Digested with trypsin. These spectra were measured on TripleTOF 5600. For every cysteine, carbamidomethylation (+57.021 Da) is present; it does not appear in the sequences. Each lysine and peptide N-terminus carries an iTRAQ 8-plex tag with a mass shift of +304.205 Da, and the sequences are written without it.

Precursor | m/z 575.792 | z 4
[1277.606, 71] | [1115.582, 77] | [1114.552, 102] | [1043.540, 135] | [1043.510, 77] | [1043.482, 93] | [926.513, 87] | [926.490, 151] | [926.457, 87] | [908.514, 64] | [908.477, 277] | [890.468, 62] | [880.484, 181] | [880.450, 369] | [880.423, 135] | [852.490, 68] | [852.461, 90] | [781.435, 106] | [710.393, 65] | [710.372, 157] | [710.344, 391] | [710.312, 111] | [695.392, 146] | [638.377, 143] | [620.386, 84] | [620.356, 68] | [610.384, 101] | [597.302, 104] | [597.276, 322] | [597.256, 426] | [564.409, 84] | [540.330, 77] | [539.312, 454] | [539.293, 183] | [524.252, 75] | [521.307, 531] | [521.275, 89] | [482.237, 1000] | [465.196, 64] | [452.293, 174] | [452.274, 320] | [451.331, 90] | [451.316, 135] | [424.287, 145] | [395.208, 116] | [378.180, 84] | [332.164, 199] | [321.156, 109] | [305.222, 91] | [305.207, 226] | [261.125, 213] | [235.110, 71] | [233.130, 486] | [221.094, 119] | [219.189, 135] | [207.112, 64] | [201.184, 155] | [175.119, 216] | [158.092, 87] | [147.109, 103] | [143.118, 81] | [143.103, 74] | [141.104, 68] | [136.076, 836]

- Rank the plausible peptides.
  FSVGSGSPYAYGILDSGYR
P(correct): 99%
Alternatives: -

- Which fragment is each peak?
  Y immonium 136.076; y1-NH3 158.092; y1 175.119; internal YG 221.094; y2-NH3 321.156; y3-NH3 378.180; y3 395.208; a1 424.287; b1 452.274; y4 482.237; b2-H2O 521.307; b2 539.312; y5 597.256; a3 610.384; b3 638.377; b4 695.392; y6 710.344; y8 880.450; b7-H2O 908.477; b7 926.490; y9 1043.510; y10 1114.552; y11 1277.606

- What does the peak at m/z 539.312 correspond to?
  That peak, m/z 539.312, is b2: the first 2 residues (FS), charge 1+.

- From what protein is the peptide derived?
  Proteasome subunit beta (Ahy_B10g102121, A0A444X199), residues 181 to 199; it is shared, with other genes numbering 1.

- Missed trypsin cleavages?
  No site was missed.

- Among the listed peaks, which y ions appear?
  y1, y3, y4, y5, y6, y8, y9, y10 and y11.